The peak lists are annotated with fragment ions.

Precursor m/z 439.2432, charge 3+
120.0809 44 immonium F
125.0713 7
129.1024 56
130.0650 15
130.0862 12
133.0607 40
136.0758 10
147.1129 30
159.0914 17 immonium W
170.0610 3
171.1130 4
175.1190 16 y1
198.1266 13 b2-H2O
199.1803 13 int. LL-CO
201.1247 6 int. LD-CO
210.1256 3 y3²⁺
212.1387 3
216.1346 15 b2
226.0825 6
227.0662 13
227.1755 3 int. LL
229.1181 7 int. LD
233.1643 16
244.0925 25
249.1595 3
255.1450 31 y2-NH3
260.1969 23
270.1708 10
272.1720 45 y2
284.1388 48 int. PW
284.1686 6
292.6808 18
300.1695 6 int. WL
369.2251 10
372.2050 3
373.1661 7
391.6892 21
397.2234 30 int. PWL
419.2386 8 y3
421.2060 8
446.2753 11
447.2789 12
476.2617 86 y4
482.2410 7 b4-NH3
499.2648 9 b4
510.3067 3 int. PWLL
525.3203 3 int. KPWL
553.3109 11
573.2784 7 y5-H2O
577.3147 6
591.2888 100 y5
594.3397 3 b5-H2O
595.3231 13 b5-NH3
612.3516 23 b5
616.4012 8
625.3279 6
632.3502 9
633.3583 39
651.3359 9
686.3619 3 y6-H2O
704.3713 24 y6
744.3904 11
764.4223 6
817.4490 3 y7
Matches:
- SKPWLLDGFPR | 99%
Formula: C63H94N16O15
Calculated monoisotopic mass: 1314.7085 Da
Precursor mass error: -0.5 ppm
Matched intensity: 55%
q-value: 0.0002

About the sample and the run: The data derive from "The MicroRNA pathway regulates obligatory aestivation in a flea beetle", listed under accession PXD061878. The sample was prepared from Psylliodes chrysocephalus. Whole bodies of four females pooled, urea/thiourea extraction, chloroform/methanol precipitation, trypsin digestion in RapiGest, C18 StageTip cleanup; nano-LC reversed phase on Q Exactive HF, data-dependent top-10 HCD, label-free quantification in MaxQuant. The protease used was trypsin. Fragmentation technique: HCD.